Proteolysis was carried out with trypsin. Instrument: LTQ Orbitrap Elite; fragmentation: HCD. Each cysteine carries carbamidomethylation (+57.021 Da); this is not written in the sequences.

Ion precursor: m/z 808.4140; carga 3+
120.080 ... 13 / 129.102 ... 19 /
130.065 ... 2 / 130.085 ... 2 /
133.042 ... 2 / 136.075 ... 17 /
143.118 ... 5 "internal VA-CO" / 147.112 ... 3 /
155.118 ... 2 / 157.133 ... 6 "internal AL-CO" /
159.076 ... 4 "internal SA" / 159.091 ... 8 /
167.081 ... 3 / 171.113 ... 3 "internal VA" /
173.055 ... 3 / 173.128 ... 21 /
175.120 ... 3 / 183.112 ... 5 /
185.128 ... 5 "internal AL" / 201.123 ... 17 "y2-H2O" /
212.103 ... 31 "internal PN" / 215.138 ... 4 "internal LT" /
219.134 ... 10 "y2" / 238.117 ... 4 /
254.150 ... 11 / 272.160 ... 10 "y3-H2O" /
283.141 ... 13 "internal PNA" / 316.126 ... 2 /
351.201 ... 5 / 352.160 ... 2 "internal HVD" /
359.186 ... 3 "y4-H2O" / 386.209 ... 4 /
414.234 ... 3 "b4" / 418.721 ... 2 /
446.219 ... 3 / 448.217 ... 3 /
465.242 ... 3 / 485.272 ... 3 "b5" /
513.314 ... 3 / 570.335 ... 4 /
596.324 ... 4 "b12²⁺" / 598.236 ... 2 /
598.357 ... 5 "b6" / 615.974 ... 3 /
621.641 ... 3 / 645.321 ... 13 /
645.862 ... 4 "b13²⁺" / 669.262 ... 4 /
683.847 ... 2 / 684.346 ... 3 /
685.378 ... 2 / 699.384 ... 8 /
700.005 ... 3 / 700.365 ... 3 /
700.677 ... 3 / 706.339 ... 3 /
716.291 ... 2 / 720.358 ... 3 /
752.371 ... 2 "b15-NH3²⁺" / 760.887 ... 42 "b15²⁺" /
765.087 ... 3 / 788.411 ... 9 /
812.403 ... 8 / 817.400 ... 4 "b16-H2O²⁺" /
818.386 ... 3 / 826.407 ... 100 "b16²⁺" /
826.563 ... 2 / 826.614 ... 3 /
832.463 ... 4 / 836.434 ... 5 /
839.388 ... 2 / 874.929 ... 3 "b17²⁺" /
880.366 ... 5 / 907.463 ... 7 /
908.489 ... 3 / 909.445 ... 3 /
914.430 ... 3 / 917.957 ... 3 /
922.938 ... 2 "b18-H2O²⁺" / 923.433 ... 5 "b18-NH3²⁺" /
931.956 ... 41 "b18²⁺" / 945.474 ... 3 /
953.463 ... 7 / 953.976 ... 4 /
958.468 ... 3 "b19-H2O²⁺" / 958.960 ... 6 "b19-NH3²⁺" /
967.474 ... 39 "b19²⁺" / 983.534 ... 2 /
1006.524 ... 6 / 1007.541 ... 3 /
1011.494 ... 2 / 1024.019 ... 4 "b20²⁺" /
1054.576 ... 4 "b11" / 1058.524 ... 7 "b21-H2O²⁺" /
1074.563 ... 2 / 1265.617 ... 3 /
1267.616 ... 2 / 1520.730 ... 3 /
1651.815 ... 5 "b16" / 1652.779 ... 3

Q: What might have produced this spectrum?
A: KVADALTNAVAHVDDMPNALSALS - 0.99

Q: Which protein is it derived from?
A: Hemoglobin subunit alpha (HBA1, P69905), residues 62 to 85.

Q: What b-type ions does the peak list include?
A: b4, b5, b6, b11, b12, b13, b15, b16, b17, b18, b19 and b20.

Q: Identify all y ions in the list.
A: y2.

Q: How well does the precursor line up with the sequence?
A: Since the calculated m/z is 808.4127, the error works out to +1.6 ppm.